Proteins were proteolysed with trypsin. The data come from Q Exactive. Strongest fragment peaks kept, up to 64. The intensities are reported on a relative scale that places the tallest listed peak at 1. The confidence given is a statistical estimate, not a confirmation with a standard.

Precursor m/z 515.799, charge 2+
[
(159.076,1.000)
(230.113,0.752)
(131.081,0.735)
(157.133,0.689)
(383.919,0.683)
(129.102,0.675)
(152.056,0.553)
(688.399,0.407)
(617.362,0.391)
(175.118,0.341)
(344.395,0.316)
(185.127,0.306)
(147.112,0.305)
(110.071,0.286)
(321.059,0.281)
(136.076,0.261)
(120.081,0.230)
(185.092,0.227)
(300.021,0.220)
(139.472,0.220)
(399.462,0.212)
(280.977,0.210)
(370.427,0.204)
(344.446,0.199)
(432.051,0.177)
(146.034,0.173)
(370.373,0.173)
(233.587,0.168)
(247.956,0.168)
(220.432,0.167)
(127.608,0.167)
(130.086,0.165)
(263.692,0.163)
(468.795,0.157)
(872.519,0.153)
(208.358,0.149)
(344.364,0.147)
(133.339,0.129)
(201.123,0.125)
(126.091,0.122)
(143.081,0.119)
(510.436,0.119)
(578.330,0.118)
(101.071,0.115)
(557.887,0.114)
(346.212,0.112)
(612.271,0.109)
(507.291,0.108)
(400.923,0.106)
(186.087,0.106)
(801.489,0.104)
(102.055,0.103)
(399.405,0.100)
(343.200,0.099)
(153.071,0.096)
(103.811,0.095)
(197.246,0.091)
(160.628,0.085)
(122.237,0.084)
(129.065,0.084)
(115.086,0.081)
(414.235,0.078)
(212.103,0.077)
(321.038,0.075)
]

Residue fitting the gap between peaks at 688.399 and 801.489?
Gap of 113.090 observed, consistent with residue mass 113.084 for leucine or isoleucine (L/I).

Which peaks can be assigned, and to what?
101.071 immonium Q | 129.102 y_1-18 | 130.086 y_1-17 | 131.081 a_2 | 147.112 y_1 | 159.076 b_2 | 212.103 b_3-18 | 230.113 b_3 | 343.200 b_4 | 346.212 y_3 | 414.235 b_5 | 507.291 parent-17^2+ | 617.362 y_6 | 688.399 y_7 | 801.489 y_8 | 872.519 y_9

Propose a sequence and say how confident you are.
SAAIATGLAQK - 99%